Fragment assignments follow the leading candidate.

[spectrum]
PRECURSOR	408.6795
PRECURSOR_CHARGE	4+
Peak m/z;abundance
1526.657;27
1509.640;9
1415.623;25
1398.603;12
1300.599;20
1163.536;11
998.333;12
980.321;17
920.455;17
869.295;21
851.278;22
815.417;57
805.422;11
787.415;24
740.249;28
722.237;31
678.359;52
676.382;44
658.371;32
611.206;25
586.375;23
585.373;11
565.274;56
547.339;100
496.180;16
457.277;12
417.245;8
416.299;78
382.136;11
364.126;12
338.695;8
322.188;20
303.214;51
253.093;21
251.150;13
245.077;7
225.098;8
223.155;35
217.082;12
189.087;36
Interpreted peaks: y2 +KR 303.21; y3 +I 416.30; y4 +M 547.34; y5 +E 676.38; y5^2 338.70; y6 +E 805.42; y7 +D 920.46; y9 +EN 1163.54; y10 +H 1300.60; y11 +D 1415.62; b2 +SE 217.08; y5-18 658.37; y6-18 787.42; y11-17 1398.60; y12-18 1526.66; a2 189.09; internal DH-28 225.10; internal ED 245.08; internal DH 253.09; internal EDH-18 364.13; internal EDH 382.14; internal DHEN 496.18
Best match: SEDHENDEEMIKR (confident)
PTMs: none
Chemical formula: C64H102N20O28S
Monoisotopic mass: 1630.6893 Da
Explained intensity: 56%
Backbone bonds with an ion: 9 of 12
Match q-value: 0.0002
Protein: Intermembrane lipid transfer protein VPS13 (VPS13, Q07878)
Position in protein: 93-105
Taxon: Saccharomyces cerevisiae
Observed mass: 1630.689 Da

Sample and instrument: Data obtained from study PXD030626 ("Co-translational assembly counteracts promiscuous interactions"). Sample organism: Saccharomyces cerevisiae. The sample: material: affinity pull-down eluate. The protein sample was treated with trypsin for digestion. Spectra from Orbitrap Fusion Lumos. The peak lists were processed by MaxQuant, which moves fragments of known charge to their 1+ m/z.